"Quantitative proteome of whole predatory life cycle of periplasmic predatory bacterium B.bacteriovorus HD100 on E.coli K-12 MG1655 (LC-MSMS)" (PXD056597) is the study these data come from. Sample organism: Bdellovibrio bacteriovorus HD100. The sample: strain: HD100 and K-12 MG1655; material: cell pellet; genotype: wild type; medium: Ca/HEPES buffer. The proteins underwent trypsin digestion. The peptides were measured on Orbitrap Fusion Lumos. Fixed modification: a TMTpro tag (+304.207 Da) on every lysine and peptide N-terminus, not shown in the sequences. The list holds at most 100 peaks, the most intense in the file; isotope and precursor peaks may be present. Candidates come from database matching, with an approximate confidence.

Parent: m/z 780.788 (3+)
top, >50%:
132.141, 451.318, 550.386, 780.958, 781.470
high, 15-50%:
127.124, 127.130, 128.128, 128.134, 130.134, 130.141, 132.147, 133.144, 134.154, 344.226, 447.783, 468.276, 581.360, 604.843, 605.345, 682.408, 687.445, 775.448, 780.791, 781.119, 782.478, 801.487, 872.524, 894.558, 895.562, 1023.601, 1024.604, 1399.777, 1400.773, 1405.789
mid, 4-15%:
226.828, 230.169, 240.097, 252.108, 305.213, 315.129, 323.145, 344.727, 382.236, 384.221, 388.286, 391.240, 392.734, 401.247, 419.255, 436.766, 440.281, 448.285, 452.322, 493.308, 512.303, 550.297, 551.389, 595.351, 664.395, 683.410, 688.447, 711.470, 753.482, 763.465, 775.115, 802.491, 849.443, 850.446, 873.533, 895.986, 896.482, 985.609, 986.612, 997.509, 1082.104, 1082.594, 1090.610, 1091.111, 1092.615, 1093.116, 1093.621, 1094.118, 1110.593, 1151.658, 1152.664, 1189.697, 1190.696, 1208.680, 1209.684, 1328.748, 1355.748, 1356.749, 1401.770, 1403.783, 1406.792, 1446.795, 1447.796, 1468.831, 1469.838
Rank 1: YLTVIEQGFLANHVK (99%)
Calculated mass: 2339.3498 Da
Bond coverage: 13 of 14
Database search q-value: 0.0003
Organism: Bdellovibrio bacteriovorus
Precursor neutral mass: 2339.342 Da
Stretches of unproven order: V4-I5
Identified fragments: 451.318 y1 | 550.386 y2 | 687.445 y3 | 344.226 y3²⁺ | 801.487 y4 | 401.247 y4²⁺ | 872.524 y5 | 436.766 y5²⁺ | 985.609 y6 | 493.308 y6²⁺ | 1189.697 y8 | 595.351 y8²⁺ | 1446.795 y10 | 468.276 b1 | 581.360 b2 | 682.408 b3 | 894.558 b5 | 1023.601 b6 | 1151.658 b7 | 1208.680 b8 | 1355.748 b9 | 1468.831 b10 | 895.986 b13²⁺ | 392.734 y4-NH3²⁺ | 664.395 b3-H2O | 763.465 b4-H2O | 440.281 a1 | 775.115 prec-NH3³⁺ | 780.791 prec³⁺ | 252.108 internal-NH | 315.129 internal-EQG | 323.145 internal-ANH | 305.213 whole tag | 127.124 reporter | 127.130 reporter | 128.128 reporter | 128.134 reporter | 130.134 reporter | 130.141 reporter | 132.141 reporter | 132.147 reporter | 133.144 reporter | 134.154 reporter | 344.727 y3²⁺+i | 452.322 y1+i | 551.389 y2+i | 683.410 b3+i | 688.447 y3+i | 775.448 prec-NH3³⁺+i | 781.119 prec³⁺+i | 802.491 y4+i | 873.533 y5+i | 895.562 b5+i | 896.482 b13²⁺+i | 986.612 y6+i | 1024.604 b6+i | 1152.664 b7+i | 1190.696 y8+i | 1209.684 b8+i | 1356.749 b9+i | 1447.796 y10+i | 1469.838 b10+i